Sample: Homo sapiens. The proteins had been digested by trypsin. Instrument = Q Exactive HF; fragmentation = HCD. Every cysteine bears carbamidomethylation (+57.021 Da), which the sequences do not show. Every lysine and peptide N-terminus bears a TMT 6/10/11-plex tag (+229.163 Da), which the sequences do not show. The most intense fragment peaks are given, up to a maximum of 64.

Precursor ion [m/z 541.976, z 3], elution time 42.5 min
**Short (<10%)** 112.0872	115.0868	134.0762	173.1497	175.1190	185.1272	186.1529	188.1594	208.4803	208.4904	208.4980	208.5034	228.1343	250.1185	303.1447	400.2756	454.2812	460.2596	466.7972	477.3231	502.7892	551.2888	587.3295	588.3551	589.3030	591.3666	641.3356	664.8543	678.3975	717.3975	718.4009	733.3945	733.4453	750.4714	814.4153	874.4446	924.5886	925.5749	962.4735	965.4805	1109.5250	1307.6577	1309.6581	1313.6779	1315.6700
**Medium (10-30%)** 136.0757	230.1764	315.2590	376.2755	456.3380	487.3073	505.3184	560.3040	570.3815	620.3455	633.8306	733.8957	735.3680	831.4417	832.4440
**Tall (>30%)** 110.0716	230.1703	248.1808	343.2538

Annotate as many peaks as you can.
[(230.1703, "tag ion"), (343.2538, "b1"), (376.2755, "y1"), (136.0757, "immonium Y"), (570.3815, "b3"), (505.3184, "y2"), (456.3380, "b2"), (315.2590, "a1"), (560.3040, "b7^2+"), (735.3680, "y4"), (487.3073, "y2-18"), (620.3455, "y3"), (733.4453, "b4"), (112.0872, "immonium R-17"), (502.7892, "b6^2+"), (874.4446, "y5-17"), (641.3356, "y8^2+")]

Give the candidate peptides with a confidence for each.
{"IINYRDDEK": "very strong"}

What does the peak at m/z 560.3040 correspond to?
You are looking at b7^2+ at m/z 560.3040, which corresponds to the first 7 residues (IINYRDD), charge 2+.